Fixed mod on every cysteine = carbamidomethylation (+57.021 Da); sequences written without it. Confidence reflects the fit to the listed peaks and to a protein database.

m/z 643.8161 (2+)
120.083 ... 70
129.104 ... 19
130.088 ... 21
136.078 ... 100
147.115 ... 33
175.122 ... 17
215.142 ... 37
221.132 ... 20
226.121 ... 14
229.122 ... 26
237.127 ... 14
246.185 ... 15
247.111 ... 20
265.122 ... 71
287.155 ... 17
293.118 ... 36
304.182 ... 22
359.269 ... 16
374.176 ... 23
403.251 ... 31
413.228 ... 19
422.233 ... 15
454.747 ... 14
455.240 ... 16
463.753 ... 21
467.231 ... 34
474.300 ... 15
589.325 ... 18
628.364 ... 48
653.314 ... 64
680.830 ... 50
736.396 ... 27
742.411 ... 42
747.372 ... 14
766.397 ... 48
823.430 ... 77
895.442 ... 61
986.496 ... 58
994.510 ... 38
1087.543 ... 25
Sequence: EYVELWYER (confident)
PTMs: none; Elemental formula: C61H83N13O18; Theoretical neutral mass: 1285.5979 Da; Explained intensity: 37%; Bond coverage: 6 of 8; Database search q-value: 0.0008; From protein: Nucleoside triphosphate/diphosphate phosphatase (CKN69_02010, A0A2R7ZYY0); Location: 162-170; Organism: Carnobacterium divergens; Residues the ladder does not order: E1-Y2, Y7-E8
Annotation: 136.08: immonium Y | 175.12: y1 | 265.12: a2 | 293.12: b2 | 374.18: b3-H2O | 467.23: y3 | 653.31: y4 | 766.40: y5 | 895.44: y6 | 994.51: y7

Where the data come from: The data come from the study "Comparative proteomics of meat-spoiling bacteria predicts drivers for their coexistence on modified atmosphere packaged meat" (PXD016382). The sample: material: bacterial cells; medium: meat simulation medium; time: exponential growth phase. The sample was digested using trypsin. The instrument was Q Exactive HF-X, and the fragmentation method was HCD.